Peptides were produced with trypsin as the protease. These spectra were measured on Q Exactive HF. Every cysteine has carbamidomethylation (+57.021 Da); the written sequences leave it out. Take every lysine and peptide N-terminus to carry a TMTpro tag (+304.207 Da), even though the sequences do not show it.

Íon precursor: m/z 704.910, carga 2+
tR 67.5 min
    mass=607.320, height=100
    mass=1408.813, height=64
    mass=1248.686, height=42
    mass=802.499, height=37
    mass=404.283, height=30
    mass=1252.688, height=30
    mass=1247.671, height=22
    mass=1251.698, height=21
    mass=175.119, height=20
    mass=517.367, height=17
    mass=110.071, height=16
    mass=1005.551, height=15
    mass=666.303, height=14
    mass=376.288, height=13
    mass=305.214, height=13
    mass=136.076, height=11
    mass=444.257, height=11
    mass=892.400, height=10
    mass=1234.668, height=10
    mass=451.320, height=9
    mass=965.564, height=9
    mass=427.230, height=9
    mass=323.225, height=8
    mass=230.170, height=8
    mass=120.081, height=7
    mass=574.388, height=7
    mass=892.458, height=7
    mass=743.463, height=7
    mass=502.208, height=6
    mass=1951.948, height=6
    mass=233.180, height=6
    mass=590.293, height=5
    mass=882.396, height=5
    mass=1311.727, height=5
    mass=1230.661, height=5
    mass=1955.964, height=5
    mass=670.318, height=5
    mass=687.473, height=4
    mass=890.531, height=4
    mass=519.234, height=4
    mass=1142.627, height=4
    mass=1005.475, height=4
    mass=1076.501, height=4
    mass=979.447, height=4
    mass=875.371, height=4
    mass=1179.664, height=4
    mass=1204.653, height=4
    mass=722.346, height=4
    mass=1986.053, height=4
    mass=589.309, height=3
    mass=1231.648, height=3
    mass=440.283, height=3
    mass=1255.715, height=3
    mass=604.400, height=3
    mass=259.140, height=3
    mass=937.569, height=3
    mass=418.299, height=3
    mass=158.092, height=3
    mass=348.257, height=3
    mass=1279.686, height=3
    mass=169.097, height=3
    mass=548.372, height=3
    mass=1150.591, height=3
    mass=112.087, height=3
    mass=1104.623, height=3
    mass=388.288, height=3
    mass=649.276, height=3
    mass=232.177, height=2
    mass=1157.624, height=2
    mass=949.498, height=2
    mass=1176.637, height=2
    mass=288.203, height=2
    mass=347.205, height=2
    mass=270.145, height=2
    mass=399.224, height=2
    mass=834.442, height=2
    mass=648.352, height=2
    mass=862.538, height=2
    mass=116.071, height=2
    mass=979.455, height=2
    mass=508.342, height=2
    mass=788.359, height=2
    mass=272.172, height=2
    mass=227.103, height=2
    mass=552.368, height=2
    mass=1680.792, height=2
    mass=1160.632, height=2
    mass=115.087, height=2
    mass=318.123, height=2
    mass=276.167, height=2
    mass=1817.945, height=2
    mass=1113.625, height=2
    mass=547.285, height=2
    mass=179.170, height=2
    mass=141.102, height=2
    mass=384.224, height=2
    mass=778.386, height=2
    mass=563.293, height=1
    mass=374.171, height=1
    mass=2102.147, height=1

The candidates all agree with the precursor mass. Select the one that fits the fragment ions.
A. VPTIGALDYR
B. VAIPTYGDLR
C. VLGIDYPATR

C, that is, VLGIDYPATR.

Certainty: very high
Ions assigned: y1 at 175.12, y2 at 276.17, y3 at 347.21, y4 at 444.26, y5 at 607.32, y6 at 722.35, y8 at 892.46, b1 at 404.28, b2 at 517.37, b3 at 574.39, b4 at 687.47, b5 at 802.50, b6 at 965.56, y1-NH3 at 158.09, y2-NH3 at 259.14, y4-NH3 at 427.23, y5-H2O at 589.31, y5-NH3 at 590.29, a1 at 376.29, a6 at 937.57, precursor at 1408.81, int(PA-CO) at 141.10, int(PA) at 169.10, int(PAT) at 270.15, int(LGID) at 399.22, immonium R-NH3 at 112.09, immonium Y at 136.08, cleaved tag at 305.21
Probably co-isolated: VLPEFPSCR, 2+, precursor 704.88. Ions: y4 at 519.23, y5 at 666.30, b4 at 743.46, b5 at 890.53, y7 at 892.40, y8 at 1005.48